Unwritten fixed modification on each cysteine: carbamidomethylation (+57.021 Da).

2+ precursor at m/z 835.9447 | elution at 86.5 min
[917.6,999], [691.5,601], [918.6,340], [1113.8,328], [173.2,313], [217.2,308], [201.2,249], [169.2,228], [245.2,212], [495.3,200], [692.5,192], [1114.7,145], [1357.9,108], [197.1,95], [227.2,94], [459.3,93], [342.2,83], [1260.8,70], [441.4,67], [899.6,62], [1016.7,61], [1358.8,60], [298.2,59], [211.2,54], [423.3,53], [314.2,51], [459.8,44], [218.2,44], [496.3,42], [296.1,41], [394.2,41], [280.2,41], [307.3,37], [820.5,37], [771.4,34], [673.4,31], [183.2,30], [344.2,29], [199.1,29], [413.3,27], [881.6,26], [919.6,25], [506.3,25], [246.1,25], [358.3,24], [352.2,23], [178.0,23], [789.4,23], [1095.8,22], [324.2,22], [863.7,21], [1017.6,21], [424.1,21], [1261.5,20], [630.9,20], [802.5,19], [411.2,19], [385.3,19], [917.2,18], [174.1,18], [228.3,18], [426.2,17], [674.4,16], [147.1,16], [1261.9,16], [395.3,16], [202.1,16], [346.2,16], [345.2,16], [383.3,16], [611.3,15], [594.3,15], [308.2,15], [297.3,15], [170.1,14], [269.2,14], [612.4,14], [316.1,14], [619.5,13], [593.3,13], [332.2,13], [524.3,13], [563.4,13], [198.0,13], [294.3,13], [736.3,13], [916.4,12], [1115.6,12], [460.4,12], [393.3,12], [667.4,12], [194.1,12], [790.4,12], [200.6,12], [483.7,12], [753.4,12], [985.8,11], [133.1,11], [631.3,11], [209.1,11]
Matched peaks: [(173.2, "a2"), (183.2, "b2-18"), (201.2, "b2"), (307.3, "y2"), (314.2, "b3"), (394.2, "y3"), (459.3, "y8^2+"), (495.3, "y4"), (496.3, "y4 13C"), (673.4, "y6-18"), (674.4, "y6-18 13C"), (691.5, "y6"), (692.5, "y6 13C"), (820.5, "y7"), (899.6, "y8-18"), (917.6, "y8"), (918.6, "y8 13C"), (1016.7, "y9"), (1017.6, "y9 13C"), (1095.8, "y10-18"), (1113.8, "y10"), (1114.7, "y10 13C"), (1260.8, "y11"), (1357.9, "y12"), (1358.8, "y12 13C")]
Candidate sequences:
  SILPFPVPEPVTSCK [99%]
Modifications: only the fixed ones
Chemical formula: C77H123N17O22S
Precursor error: -0.0 ppm
Share of listed intensity explained: 63%
Bond coverage: 11 of 14

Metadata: The proteins had been digested by trypsin. The data were collected using HCD fragmentation. MS2 resolution: low (0.5 m/z tolerance).